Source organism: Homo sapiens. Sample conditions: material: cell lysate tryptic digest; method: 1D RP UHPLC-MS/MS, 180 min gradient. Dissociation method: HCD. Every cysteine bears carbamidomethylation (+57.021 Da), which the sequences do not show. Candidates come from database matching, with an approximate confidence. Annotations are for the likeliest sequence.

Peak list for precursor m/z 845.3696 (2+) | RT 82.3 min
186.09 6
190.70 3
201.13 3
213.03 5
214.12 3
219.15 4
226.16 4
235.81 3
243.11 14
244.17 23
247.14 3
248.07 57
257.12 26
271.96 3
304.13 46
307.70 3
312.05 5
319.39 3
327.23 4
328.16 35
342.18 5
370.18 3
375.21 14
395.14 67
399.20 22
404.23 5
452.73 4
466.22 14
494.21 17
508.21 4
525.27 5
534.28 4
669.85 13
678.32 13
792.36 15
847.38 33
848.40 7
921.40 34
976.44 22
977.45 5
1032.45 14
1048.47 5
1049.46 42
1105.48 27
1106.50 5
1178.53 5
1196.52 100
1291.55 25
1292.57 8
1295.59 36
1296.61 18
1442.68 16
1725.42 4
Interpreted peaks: 244.17: y2 +PK; 375.21: y3 +M; 678.32: y6 +SSE; 792.36: y7 +N; 921.40: y8 +E; 1049.46: y9 +Q; 1196.52: y10 +F; 1295.59: y11 +V; 1442.68: y12 +F; 248.07: b2 +SC; 395.14: b3 +F; 494.21: b4 +V; 226.16: y2-H2O; 1032.45: y9-NH3; 1178.53: y10-H2O; 247.14: int FV
Plausible peptides:
  SCFVFQENSSEMPK [99%]
PTMs: only the fixed ones | Elemental formula: C72H108N18O25S2 | Monoisotopic mass: 1688.7174 Da | Source protein: Exosome RNA helicase MTR4 (MTREX, P42285) | Neutral mass: 1688.725 Da